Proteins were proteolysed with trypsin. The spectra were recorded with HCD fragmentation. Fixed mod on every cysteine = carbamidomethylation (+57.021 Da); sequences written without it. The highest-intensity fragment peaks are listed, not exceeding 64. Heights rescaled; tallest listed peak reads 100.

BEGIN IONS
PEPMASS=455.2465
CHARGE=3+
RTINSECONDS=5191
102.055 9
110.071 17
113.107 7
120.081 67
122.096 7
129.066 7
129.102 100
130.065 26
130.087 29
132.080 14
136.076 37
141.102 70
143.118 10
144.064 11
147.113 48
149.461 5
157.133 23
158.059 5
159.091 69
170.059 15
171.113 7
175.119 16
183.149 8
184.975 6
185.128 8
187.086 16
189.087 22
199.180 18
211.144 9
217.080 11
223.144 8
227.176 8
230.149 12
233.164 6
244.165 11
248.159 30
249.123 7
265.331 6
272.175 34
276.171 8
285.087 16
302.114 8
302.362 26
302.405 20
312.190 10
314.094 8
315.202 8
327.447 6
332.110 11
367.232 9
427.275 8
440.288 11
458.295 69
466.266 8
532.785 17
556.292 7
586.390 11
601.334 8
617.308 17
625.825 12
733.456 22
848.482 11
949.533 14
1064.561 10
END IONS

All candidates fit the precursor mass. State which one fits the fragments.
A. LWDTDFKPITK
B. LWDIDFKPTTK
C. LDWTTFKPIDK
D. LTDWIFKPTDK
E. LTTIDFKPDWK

Answer: A
Tally of matched b and y ions: 11 for A, 6 for B, 5 for C, 3 for D and 2 for E.

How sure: 0.99
Fragment annotation: imm. F (120.081), y1-H2O+ (129.102), y1-NH3+ (130.087), y1+ (147.113), imm. W (159.091), internal PI-CO (183.149), internal DT-CO (189.087), internal PI (211.144), internal DT (217.080), y2-H2O+ (230.149), y2+ (248.159), a2+ (272.175), internal FK (276.171), internal WD (302.114), internal PIT (312.190), internal DTD-H2O (314.094), internal DTD (332.110), y6++ (367.232), y4-H2O+ (440.288), y4+ (458.295), y8-H2O++ (466.266), y9++ (532.785), y5+ (586.390), y10-NH3++ (617.308), y10++ (625.825), y6+ (733.456), y7+ (848.482), y8+ (949.533), y9+ (1064.561)